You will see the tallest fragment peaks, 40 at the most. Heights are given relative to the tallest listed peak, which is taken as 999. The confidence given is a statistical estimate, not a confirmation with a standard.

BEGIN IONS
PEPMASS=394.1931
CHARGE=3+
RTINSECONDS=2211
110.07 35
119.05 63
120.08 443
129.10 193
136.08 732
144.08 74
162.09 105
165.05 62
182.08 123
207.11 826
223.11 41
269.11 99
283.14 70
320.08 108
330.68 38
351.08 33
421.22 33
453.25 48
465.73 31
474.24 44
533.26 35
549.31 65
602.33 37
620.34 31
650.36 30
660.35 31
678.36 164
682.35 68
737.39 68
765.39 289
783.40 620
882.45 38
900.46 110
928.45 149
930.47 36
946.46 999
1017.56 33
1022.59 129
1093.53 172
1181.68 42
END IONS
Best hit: SFYTRKESY
Match confidence: confident, 99%
Next best: none
Molecular formula: C54H77N13O17
Precursor mass error: +1.2 ppm
Matched intensity: 63%
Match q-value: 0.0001
Source protein: Voltage-dependent calcium channel subunit alpha-2/delta-2 (CACNA2D2, Q9NY47)
Organism: Homo sapiens
Annotation:
182.08 y1
269.11 y2
682.35 y5
946.46 y7
1093.53 y8
765.39 y6-H2O
928.45 y7-H2O
207.11 a2
421.22 int(YTR)
549.31 int(YTRK)
120.08 F immonium
136.08 Y immonium

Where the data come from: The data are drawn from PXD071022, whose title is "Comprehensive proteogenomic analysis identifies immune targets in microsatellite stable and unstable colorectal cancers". The sample under study is from Homo sapiens. Conditions of this sample: material: primary tumor tissue (colon); clinical group: colorectal adenocarcinoma; extract: HLA class I peptides (W6/32 immunoprecipitation). Was there a digestion step? No, the peptides were measured without protease treatment. Source instrument: Orbitrap Ascend.